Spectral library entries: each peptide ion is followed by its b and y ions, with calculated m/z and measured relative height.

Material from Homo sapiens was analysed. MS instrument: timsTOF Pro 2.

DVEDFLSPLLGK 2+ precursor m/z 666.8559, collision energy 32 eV
204.1343	444	y(2)
215.1026	537	b(2)
317.2183	629	y(3)
344.1452	426	b(3)
459.1722	278	b(4)
527.3552	851	y(5)
606.2406	234	b(5)
614.3872	512	y(6)
719.3246	308	b(6)
727.4713	999	y(7)
806.3567	148	b(7)
874.5397	345	y(8)
903.4094	228	b(8)
989.5666	432	y(9)
1016.4935	86	b(9)
1118.6093	728	y(10)
1129.5775	469	b(10)

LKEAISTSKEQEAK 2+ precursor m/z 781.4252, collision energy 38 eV
371.2289	376	b(3)
442.2660	612	b(4)
475.2511	999	y(4)
555.3501	279	b(5)
604.2937	580	y(5)
642.3821	601	b(6)
743.4298	483	b(7)
819.4207	559	y(7)
920.4683	247	y(8)
958.5568	258	b(9)
1007.5004	591	y(9)
1087.5994	537	b(10)
1120.5845	483	y(10)
1191.6216	290	y(11)
1320.6642	440	y(12)
1344.7006	150	b(12)

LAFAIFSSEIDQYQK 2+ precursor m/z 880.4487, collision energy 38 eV
332.1969	840	b(3)
403.2340	999	b(4)
438.2347	806	y(3)
516.3181	704	b(5)
566.2933	443	y(4)
663.3865	783	b(6)
681.3203	488	y(5)
750.4185	568	b(7)
794.4043	681	y(6)
837.4505	624	b(8)
923.4469	261	y(7)
966.4931	783	b(9)
1079.5771	613	b(10)
1097.5110	284	y(9)
1244.5793	431	y(10)
1322.6627	272	b(12)

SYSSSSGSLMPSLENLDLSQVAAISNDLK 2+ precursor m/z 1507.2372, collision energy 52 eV
576.2988	270	y(5)
689.3828	125	y(6)
743.2842	718	b(8)
760.4199	489	y(7)
831.4570	593	y(8)
856.3683	333	b(9)
987.4088	510	b(10)
1058.5841	999	y(10)
1258.7002	635	y(12)
1284.5776	239	b(13)
1373.7271	541	y(13)
1413.6202	406	b(14)

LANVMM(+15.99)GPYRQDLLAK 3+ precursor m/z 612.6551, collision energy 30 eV
299.1714	182	b(3)
444.3181	45	y(4)
529.2803	281	b(5)
552.3140	336	y(9)²⁺
580.8248	200	y(10)²⁺
654.3425	563	y(11)²⁺
687.4036	45	y(6)
696.8235	45	b(12)²⁺
719.8627	431	y(12)²⁺
733.3372	145	b(7)
769.3969	345	y(13)²⁺
826.4184	999	y(14)²⁺
843.5047	272	y(7)
861.9370	227	y(15)²⁺
1160.6422	150	y(10)

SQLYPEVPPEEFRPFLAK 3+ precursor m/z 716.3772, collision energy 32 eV
329.1819	767	b(3)
492.2453	504	b(4)
589.2980	737	b(5)
665.8613	908	y(11)²⁺
731.4563	444	y(6)
817.4091	121	b(7)
828.4432	999	y(14)²⁺
909.9749	444	y(15)²⁺
966.5169	565	y(16)²⁺

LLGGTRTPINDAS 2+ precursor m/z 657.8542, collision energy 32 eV
284.1969	595	b(3)
406.1569	999	y(4)
442.2660	595	b(5)
598.3671	494	b(6)
616.2937	270	y(6)
699.4148	999	b(7)
717.3414	112	y(7)
796.4676	146	b(8)
873.4424	674	y(8)
909.5516	370	b(9)
974.4902	561	y(9)
1023.5945	270	b(10)
1088.5331	876	y(11)
1138.6215	123	b(11)

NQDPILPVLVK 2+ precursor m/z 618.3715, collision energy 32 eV
243.1088	625	b(2)
358.1357	355	b(3)
455.1885	484	b(4)
555.3865	999	y(5)
668.4705	294	y(6)
681.3566	135	b(6)
781.5546	300	y(7)
877.4778	251	b(8)
878.6074	913	y(8)
993.6343	656	y(9)

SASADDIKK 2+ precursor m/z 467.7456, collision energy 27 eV
503.3188	534	y(4)
618.3457	705	y(5)
660.2835	318	b(7)
689.3828	356	y(6)
776.4149	999	y(7)
847.4520	93	y(8)

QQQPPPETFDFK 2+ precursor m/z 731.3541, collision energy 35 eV
257.1244	341	b(2)
294.1812	487	y(2)
385.1830	959	b(3)
409.2082	528	y(3)
657.3243	495	y(5)
883.4196	536	y(7)
906.4316	317	b(8)
980.4724	999	y(8)
1077.5251	495	y(9)
1205.5837	577	y(10)

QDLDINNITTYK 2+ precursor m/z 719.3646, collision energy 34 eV
244.0928	261	b(2)
310.1761	160	y(2)
357.1768	152	b(3)
411.2238	456	y(3)
472.2038	179	b(4)
512.2715	242	y(4)
585.2878	269	b(5)
625.3555	152	y(5)
699.3308	104	b(6)
739.3985	525	y(6)
813.3737	133	b(7)
853.4414	999	y(7)
926.4578	120	b(8)
966.5255	242	y(8)
1027.5055	91	b(9)
1081.5524	226	y(9)
1128.5531	104	b(10)
1194.6365	362	y(10)
1291.6165	155	b(11)
1309.6635	173	y(11)